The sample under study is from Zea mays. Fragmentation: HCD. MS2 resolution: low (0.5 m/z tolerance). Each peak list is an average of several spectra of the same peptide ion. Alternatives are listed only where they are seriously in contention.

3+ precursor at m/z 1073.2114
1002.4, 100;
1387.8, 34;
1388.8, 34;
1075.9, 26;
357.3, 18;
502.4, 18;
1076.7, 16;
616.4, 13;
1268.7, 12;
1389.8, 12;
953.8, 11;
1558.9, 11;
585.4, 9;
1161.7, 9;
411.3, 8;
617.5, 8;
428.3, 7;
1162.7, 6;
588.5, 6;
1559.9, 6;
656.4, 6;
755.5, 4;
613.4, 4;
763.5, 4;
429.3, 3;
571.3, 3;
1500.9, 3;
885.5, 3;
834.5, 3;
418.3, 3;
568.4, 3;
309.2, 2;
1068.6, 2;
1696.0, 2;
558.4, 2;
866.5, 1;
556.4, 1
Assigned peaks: 502.4 -> y4, 309.2 -> y5^2+, 1161.7 -> y10, 1387.8 -> y12, 1500.9 -> y13, 953.8 -> y18^2+, 1002.4 -> y19^2+, 1075.9 -> y20^2+, 357.3 -> b4, 585.4 -> b6, 755.5 -> b8, 1068.6 -> b11, 866.5 -> b9-H2O, 428.3 -> a5, 656.4 -> a7, 1162.7 -> y10 iso1, 1388.8 -> y12 iso1
Candidates:
1. AGLDVEVAEIAFPGPGHGLPEGLENMDLLTR [fairly confident]
Formula: C142H225N37O46S
Calculated mass: 3216.6125 Da
Matched intensity: 70%
Cleavages seen: 11 of 30
Residues the ladder does not order: A1-D4, V5-E6, V7-A8, E9-A11, G14-G18, P20-E21, G22-M26, L28-R31